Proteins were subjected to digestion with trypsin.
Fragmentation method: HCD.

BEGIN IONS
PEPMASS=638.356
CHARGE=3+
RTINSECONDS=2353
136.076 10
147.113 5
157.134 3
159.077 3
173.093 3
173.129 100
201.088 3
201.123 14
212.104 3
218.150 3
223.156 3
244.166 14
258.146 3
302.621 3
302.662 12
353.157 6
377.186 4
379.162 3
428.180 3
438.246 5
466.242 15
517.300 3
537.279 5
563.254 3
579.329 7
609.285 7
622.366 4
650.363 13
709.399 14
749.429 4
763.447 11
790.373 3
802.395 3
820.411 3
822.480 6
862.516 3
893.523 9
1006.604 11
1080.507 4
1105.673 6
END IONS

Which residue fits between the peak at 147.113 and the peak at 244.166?
The two peaks differ by 97.053; this matches proline (P), residue mass 97.053.

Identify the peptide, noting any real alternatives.
SIGTATNYVLAIGSAHIPK
Chance of being right: 0.98
Runners-up: none

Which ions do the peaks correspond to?
imm Y at 136.076, y1 at 147.113, int(GT) at 159.077, int(TA) at 173.093, a2 at 173.129, b2 at 201.123, y2 at 244.166, b3 at 258.146, int(GSAH) at 353.157, int(TNY) at 379.162, y7 at 709.399, b8-H2O at 790.373, y8 at 822.480, y9 at 893.523, y10 at 1006.604, y11 at 1105.673